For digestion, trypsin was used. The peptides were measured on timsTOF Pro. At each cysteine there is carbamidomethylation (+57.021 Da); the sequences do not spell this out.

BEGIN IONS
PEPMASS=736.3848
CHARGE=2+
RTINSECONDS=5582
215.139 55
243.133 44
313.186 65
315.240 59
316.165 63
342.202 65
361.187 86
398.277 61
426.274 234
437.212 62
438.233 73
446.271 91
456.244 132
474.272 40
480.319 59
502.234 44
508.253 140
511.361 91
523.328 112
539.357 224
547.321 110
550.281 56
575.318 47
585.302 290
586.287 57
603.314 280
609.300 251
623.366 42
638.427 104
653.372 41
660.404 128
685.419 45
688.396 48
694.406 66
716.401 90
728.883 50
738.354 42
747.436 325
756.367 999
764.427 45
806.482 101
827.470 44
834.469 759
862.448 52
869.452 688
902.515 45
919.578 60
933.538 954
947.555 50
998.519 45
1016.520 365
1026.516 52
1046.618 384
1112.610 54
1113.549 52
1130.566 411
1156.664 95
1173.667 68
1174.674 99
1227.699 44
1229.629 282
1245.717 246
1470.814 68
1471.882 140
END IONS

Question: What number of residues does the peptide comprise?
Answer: 12 amino acid residues.

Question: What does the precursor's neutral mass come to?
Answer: With 1.00728 as the proton mass, (m/z − 1.00728) × 2 = 1470.755 Da.

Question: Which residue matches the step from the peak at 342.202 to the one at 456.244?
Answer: Difference 114.042, in line with asparagine (N) (residue mass 114.043).

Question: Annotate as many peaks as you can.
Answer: 215.14 a2 | 243.13 b2 | 342.20 b3 | 361.19 int VNF | 437.21 y3 | 438.23 b4-H2O | 456.24 b4 | 474.27 int IVNF | 508.25 y4 | 575.32 a5 | 585.30 b5-H2O | 586.29 b5-NH3 | 603.31 b5 | 609.30 y5 | 716.40 b6 | 738.35 y6-H2O | 756.37 y6 | 869.45 y7 | 998.52 y8-H2O | 1016.52 y8 | 1113.55 y9-NH3 | 1130.57 y9 | 1229.63 y10

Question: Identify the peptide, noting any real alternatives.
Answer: EIVNFIFTAFDR
Match confidence: 99%

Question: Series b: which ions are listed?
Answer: b2, b3, b4, b5 and b6.